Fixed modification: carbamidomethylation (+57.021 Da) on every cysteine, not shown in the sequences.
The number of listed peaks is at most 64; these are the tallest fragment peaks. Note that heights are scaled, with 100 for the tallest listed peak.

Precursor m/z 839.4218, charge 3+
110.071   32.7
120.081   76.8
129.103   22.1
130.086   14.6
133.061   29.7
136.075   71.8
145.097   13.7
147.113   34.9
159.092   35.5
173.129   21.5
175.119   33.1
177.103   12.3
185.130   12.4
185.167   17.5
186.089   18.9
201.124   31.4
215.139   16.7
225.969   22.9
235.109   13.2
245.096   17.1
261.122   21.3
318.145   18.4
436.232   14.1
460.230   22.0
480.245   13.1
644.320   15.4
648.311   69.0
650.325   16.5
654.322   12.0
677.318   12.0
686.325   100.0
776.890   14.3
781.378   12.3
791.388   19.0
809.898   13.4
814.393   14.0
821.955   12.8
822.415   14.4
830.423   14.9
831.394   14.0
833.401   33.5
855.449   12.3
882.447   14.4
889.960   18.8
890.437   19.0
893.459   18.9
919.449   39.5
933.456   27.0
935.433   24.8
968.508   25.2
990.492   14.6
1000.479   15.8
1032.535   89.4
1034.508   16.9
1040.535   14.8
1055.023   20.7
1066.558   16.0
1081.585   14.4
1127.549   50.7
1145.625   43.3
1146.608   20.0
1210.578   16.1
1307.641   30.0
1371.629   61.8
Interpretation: FVHIM(ox)FQLLPM(ox)SFLNWFGEK
Certainty: firm, 99%
Molecular formula: C122H174N26O28S2; Calculated monoisotopic mass: 2515.2432 Da; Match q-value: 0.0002; Residues the ladder does not order: F1-M5, P10-M11, L14-W16, F17-E19
Assigned peaks: [(110.071, "H immonium"), (120.081, "F immonium"), (129.103, "y1-H2O"), (130.086, "y1-NH3"), (147.113, "y1"), (159.092, "W immonium"), (235.109, "int(SF)"), (245.096, "int(PM(ox))"), (460.230, "b7(2+)"), (480.245, "y4"), (644.320, "b5"), (648.311, "y5-H2O"), (654.322, "y11-CH4SO(2+)"), (677.318, "y11-H2O(2+)"), (686.325, "y11(2+)"), (791.388, "b6"), (855.449, "b7-CH4SO"), (893.459, "y7"), (919.449, "b7"), (1032.535, "b8"), (1040.535, "y8"), (1127.549, "y9"), (1145.625, "b9"), (1307.641, "y11-CH4SO"), (1371.629, "y11")]

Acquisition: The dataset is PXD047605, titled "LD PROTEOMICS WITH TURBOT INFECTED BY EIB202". The sample comes from Scophthalmus maximus. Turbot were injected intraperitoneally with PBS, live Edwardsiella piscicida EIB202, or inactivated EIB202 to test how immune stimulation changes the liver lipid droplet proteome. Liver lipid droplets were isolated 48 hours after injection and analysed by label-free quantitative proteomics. Conditions of this sample: material: liver lipid droplets; time: 48 hours post-injection; treatment: PBS injection (control). Proteins were cut into peptides with trypsin. Instrument and fragmentation method: Q Exactive HF, HCD.